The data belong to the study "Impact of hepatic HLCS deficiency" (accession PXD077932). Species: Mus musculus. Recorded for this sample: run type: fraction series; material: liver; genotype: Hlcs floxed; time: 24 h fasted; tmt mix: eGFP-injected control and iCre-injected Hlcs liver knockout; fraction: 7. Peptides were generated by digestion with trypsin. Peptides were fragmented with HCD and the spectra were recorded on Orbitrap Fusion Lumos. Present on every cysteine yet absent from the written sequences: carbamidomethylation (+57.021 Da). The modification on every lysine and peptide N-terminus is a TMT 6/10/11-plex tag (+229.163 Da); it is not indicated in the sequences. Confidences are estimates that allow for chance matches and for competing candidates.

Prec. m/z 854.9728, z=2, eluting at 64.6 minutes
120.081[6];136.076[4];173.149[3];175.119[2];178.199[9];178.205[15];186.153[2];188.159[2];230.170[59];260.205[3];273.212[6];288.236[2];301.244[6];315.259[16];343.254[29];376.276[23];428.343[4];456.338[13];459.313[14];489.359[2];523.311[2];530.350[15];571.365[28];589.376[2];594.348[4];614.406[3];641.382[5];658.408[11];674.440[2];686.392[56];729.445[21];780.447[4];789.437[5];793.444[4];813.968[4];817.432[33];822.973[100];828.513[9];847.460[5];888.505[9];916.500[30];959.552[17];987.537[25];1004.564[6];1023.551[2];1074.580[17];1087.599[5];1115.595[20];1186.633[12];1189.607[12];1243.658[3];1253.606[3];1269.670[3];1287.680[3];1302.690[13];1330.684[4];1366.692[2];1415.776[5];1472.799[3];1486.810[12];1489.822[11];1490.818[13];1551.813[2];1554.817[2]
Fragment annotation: y1+ +K = 376.276; y2+ +M[+15.9949] = 523.311; y3+ +A = 594.348; y5+ +AQ = 793.444; y7+ +MV = 1023.551; y9+ +DD = 1253.606; y10+ +I = 1366.692; b1+ +L = 343.254; b2+ +I = 456.338; b3+ +D = 571.365; b4+ +D = 686.392; b5+ +M = 817.432; b6+ +V = 916.500; b7+ +A = 987.537; b8+ +Q = 1115.595; b9+ +A = 1186.633; y2-CH4SO+ = 459.313; y3-CH4SO+ = 530.350; y4-CH4SO+ = 658.408; y5-CH4SO+ = 729.445; y6-CH4SO+ = 828.513; y7-CH4SO+ = 959.552; y8-CH4SO+ = 1074.580; y9-CH4SO+ = 1189.607; y10-CH4SO+ = 1302.690; b10-CH4SO+ = 1269.670; a1+ = 315.259; a2+ = 428.343; a5+ = 789.437; a6+ = 888.505; a8+ = 1087.599; prec-CH4SO++ = 822.973; tag ion = 230.170
Sequence: LIDDMVAQAM[+15.9949]K
Conf.: confident, 99%
Alternative assignments: n/a
Modifications: oxidation on M10; Molecular formula: C68[13C]8H131N15[15N]2O22S2; Calculated monoisotopic mass: 1707.9305 Da; Precursor mass error: +0.3 ppm; Intensity explained: 81%; Protein match: Isocitrate dehydrogenase [NADP] cytoplasmic (Idh1, O88844); Organism: Mus musculus; Neutral mass: 1707.931 Da; Residues whose order the peaks leave open: none